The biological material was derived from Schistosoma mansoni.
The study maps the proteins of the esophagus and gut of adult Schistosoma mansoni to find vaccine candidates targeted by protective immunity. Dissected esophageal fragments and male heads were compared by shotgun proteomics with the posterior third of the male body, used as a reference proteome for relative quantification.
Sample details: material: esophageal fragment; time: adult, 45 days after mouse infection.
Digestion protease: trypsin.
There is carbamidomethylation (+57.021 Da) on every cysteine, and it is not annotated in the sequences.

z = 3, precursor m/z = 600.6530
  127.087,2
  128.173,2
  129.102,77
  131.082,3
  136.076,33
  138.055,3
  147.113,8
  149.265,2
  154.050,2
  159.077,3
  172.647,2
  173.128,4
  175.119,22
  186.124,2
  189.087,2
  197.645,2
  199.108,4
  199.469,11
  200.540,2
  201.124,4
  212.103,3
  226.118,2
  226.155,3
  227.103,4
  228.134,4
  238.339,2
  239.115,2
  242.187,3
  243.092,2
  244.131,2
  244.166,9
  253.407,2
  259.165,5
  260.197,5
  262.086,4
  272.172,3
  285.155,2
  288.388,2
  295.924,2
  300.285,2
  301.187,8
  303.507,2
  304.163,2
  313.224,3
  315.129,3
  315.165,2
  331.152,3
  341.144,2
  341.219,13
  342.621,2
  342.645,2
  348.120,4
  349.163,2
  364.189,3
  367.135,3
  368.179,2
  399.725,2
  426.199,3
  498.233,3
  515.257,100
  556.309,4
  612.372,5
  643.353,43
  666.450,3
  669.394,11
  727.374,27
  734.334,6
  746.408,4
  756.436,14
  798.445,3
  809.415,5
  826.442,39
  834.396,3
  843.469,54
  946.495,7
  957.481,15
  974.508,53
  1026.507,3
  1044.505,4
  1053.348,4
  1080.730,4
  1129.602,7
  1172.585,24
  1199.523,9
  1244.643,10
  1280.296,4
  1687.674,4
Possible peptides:
1. KGEQINGVMSIKPNER 0.99
PTMs: none | Elemental formula: C75H130N24O25S | Theoretical neutral mass: 1798.9360 Da | Error: +0.7 ppm | Intensity explained: 56% | Backbone bonds with an ion: 11 of 15 | Source protein: type I protein arginine methyltransferase (PRMT1, Q4PLC2) | Observed mass: 1798.937 Da | Stretches of unproven order: K1-G2, Q4-I5, N6-G7, P13-N14
Assigned peaks:
173.128,internal SI-CO
175.119,y1
186.124,b2
201.124,internal SI
212.103,internal PN
226.155,internal KP
228.134,internal IN
242.187,internal IK
285.155,internal ING
304.163,y2
315.129,internal GEQ
315.165,b3
341.144,internal PNE
364.189,b7^2
426.199,b4-NH3
498.233,y4-NH3
515.257,y4
556.309,b5
643.353,y5
727.374,b7
756.436,y6
798.445,a8
809.415,b8-NH3
826.442,b8
843.469,y7
957.481,b9
974.508,y8
1026.507,b10-H2O
1044.505,b10
1244.643,y11
Likely also present: TCQTHPEYNGPTLGPK/3 at m/z 600.62, with y1 147.113, y2 244.166, b2 262.086, y3 301.187, y6 612.372, y7 669.394, y9 946.495